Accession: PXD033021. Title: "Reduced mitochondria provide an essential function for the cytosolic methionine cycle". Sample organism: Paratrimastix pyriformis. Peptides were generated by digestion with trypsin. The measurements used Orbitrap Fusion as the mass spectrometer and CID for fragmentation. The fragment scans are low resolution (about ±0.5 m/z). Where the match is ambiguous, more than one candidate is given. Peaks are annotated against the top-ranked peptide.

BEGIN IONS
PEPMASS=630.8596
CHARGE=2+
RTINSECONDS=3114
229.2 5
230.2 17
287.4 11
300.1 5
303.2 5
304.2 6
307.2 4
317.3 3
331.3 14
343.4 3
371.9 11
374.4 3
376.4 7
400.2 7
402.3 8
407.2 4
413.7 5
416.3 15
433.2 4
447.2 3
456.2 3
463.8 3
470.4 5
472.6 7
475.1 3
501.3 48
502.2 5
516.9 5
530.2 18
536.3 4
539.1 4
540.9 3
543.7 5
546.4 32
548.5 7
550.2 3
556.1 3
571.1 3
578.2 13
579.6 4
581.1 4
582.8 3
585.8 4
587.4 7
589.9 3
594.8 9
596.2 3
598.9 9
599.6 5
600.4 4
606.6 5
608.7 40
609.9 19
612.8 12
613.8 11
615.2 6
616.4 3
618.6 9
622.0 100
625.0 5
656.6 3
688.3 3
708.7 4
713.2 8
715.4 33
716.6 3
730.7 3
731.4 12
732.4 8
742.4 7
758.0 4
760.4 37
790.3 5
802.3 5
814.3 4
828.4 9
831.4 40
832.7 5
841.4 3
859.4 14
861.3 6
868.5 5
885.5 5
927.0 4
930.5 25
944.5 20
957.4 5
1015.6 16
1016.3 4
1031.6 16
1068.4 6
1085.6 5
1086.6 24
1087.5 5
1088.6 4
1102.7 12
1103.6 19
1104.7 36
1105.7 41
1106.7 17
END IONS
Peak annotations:
- y3, 317.3
- y5, 501.3
- y7, 731.4
- y8, 859.4
- y9, 930.5
- b1, 331.3
- b2, 402.3
- b3, 530.2
- b5, 760.4
- b6, 831.4
- b7, 944.5
- b8, 1015.6
- b9, 1086.6
- y8-H2O, 841.4
- b5-H2O, 742.4
- b6-NH3, 814.3
- a1, 303.2
- parent-H2O++, 622.0
- y5 M+1, 502.2
- b9 M+1, 1087.5
Top candidate: [TMT6plex]-TAQTEALAAR, 0.99
Mods: a TMT 6/10/11-plex tag on the N-terminus; Error: +0.8 ppm; Matched intensity: 38%; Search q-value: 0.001; Protein: 5'-3' exoribonuclease 1 (PAPYR_3247, A0ABQ8UN46); Position in protein: 906-915; Precursor neutral mass: 1259.705 Da